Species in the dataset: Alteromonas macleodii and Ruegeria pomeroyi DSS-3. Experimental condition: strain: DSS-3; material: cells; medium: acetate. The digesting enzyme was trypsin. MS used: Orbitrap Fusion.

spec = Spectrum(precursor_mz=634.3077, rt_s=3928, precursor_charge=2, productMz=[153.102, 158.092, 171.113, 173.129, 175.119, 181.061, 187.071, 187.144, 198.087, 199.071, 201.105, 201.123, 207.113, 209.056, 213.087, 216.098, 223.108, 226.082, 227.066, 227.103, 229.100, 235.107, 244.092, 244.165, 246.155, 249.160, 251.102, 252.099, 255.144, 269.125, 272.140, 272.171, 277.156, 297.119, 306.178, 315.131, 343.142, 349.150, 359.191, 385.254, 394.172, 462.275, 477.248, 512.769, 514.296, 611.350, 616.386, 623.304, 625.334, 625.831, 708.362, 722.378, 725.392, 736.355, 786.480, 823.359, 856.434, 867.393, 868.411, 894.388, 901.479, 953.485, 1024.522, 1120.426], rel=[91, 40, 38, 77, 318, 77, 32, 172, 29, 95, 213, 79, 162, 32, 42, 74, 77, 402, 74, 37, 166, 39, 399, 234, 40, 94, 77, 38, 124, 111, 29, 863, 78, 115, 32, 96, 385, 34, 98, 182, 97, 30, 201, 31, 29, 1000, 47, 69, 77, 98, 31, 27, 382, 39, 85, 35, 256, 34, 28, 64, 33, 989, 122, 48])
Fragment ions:
- 175.119: y1
- 272.171: y2
- 385.254: y3
- 514.296: y4
- 611.350: y5
- 306.178: y5^2
- 725.392: y6
- 856.434: y7
- 953.485: y8
- 477.248: y8^2
- 1024.522: y9
- 512.769: y9^2
- 244.092: b2
- 315.131: b3
- 158.092: y1-NH3
- 255.144: y2-NH3
- 708.362: y6-NH3
- 226.082: b2-H2O
- 227.066: b2-NH3
- 297.119: b3-H2O
- 394.172: b4-H2O
- 216.098: a2
- 201.105: int PM-CO
- 227.103: int PE
- 229.100: int PM
- 343.142: int PMN
ID: ENAPMNPELPR
How sure: 99%
Monoisotopic mass: 1266.6027 Da
Precursor mass error: -1.4 ppm
Cleavages seen: 9 of 10
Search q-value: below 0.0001
Source protein: 4-diphosphocytidyl-2-C-methyl-D-erythritol kinase (ispE, Q5LX98)
Location: 182-192
Species: Ruegeria pomeroyi
Neutral mass: 1266.601 Da